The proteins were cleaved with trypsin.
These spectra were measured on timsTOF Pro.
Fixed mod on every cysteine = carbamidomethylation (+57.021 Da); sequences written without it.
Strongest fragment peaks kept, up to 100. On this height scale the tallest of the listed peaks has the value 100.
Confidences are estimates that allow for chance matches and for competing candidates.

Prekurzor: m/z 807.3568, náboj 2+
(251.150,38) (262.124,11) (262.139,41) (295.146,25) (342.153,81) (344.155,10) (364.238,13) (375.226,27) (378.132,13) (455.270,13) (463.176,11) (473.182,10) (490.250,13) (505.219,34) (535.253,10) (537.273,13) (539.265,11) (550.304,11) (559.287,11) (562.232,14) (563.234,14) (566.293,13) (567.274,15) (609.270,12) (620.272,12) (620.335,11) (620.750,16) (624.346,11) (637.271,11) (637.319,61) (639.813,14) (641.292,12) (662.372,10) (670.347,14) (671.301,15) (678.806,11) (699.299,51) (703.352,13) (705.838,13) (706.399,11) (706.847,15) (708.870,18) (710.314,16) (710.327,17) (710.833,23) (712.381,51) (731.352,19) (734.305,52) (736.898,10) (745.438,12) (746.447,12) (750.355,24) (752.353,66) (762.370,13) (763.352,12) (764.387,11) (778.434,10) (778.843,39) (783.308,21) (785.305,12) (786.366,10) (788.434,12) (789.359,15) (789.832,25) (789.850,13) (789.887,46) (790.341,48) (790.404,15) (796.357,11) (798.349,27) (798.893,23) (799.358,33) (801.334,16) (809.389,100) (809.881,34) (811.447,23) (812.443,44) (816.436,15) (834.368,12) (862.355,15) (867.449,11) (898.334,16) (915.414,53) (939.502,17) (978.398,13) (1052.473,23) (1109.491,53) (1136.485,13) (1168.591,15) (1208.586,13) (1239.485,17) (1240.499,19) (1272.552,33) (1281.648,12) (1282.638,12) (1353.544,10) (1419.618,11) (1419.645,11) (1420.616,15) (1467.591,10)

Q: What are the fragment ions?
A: y2 (262.139), b3 (342.153), y3 (375.226), int(DFD) (378.132), y4 (490.250), b4 (505.219), y5 (637.319), a6 (671.301), b6 (699.299), y11(2+) (710.314), b12(2+) (734.305), y6 (752.353), y12(2+) (778.843), parent-18(2+) (798.349), a7 (834.368), b7 (862.355), y7 (915.414), y8 (1052.473), y9 (1109.491), b10 (1239.485), b10 M+1 (1240.499), y10 (1272.552), y11 (1419.618), y11 M+1 (1420.616), b12 (1467.591)

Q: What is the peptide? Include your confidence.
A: GHFYGHYDFDLDK, probability 0.99
Probable co-eluting peptide: AQMNNNQVYFGVAR [z=2] - y6 (712.381), b7 (801.334), y7 (811.447), y8 (939.502)